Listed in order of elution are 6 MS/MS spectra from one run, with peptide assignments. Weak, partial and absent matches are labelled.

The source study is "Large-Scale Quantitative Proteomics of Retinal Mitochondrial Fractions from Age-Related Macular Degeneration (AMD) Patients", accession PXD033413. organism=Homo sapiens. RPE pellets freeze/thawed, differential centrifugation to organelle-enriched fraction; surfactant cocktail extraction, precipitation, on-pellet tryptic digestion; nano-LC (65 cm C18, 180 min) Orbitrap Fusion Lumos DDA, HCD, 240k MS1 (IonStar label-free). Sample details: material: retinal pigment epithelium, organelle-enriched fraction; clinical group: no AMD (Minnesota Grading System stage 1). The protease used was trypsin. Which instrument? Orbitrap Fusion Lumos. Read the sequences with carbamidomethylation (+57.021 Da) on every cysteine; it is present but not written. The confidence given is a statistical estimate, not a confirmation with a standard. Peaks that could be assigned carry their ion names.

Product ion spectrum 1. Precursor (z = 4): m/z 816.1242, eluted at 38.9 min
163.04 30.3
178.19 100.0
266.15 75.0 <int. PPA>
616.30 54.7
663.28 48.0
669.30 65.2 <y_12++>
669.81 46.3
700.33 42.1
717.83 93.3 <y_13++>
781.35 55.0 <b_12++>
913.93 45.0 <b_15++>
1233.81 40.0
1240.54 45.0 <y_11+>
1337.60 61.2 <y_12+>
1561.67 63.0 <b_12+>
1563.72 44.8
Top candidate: RPHKEEEEEAYYPPAPPPYSETDSQASR picked at isotope +1 (0.60)
Neutral mass: 3260.468 Da (M+1 peak)

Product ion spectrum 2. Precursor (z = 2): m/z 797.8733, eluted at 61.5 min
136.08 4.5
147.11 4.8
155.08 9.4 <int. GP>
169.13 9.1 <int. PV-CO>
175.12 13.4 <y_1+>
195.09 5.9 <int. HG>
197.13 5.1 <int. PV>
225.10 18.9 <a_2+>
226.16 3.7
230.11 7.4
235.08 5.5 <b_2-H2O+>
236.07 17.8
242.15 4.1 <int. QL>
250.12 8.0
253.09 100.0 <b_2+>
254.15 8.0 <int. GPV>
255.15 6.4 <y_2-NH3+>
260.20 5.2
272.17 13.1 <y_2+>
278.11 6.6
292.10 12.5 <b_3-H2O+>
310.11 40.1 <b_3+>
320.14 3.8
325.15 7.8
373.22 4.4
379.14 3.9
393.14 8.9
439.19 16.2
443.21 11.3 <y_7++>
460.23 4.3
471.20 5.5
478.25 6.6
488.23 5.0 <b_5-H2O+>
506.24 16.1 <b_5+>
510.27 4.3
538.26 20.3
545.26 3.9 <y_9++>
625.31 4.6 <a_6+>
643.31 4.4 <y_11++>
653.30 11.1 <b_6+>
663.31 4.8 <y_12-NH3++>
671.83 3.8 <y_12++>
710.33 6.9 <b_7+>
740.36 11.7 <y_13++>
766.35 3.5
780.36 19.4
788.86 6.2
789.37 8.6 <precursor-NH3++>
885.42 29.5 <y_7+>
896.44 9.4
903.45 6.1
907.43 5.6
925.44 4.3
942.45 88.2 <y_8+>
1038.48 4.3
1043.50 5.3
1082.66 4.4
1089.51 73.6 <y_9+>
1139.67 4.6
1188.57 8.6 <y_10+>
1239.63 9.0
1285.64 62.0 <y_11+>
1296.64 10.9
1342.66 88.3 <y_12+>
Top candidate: DHGPVFGPCS[Formyl]QLPR (0.85)
Precursor error: -2.4 ppm
Species: Homo sapiens
Neutral mass: 1593.732 Da
Residues whose order the peaks leave open: P8-L12

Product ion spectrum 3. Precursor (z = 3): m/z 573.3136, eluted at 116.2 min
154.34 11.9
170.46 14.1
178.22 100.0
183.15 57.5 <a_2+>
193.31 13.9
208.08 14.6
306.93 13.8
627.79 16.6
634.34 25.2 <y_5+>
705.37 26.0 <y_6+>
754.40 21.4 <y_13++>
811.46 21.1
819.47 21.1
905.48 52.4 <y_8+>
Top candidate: PILDFNISLAMAKER (0.90)
Precursor error: -2.5 ppm
Species: Homo sapiens
Neutral mass: 1716.919 Da
Residues whose order the peaks leave open: P1-I2, L3-I7, S8-L9, M11-R15

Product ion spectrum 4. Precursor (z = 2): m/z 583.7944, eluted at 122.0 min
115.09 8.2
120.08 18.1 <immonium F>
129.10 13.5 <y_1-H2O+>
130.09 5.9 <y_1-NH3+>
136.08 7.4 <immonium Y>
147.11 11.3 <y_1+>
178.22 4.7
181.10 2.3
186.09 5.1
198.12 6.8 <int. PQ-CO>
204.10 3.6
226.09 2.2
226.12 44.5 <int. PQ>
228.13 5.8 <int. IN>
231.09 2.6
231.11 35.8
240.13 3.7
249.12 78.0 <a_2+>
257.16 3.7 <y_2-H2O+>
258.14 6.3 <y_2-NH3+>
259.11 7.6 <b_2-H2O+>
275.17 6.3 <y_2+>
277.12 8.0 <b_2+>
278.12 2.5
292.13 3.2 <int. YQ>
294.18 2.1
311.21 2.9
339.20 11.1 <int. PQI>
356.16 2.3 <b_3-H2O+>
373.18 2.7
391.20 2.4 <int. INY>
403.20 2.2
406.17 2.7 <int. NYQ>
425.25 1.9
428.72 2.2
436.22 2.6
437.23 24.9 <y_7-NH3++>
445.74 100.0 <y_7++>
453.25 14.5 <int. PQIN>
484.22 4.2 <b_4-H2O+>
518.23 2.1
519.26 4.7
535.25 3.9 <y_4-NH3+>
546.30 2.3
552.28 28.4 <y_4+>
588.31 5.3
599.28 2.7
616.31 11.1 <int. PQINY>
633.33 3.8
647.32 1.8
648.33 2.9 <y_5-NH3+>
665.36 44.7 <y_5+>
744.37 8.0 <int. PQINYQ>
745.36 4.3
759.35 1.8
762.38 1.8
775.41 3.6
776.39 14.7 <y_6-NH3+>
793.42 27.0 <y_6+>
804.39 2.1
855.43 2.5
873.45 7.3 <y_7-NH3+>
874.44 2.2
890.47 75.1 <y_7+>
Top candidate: EFPQINYQK (0.99)
Precursor error: -2.2 ppm
Species: Homo sapiens
Neutral mass: 1165.574 Da
Residues whose order the peaks leave open: E1-F2, N6-Y7

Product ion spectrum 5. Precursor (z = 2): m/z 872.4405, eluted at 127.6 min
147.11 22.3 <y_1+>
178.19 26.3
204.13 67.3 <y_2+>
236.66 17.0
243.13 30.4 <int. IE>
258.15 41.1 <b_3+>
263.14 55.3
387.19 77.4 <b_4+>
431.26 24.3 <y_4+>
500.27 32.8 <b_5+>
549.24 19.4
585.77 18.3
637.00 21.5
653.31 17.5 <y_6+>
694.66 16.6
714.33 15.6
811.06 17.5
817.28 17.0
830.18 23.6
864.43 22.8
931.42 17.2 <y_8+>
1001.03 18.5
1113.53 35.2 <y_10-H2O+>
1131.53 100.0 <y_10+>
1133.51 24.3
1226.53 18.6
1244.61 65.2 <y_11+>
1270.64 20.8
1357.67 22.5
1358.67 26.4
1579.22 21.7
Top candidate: SGIEILSLYDAENLGK with a sodium ion in place of a proton (+21.982 Da) (unlocalised) (0.90)
Species: Homo sapiens
Neutral mass: 1742.866 Da

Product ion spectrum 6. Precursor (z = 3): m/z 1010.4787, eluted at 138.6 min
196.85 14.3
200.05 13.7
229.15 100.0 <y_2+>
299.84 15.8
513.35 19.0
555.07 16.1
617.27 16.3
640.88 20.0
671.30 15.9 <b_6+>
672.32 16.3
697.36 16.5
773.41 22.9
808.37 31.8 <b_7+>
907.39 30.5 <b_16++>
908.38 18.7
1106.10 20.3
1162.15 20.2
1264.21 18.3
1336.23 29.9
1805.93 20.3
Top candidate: NRGDLDHPNLAEYTGCPPLAITCSFPL picked at isotope +1 (0.60)
Neutral mass: 3028.414 Da (M+1 peak)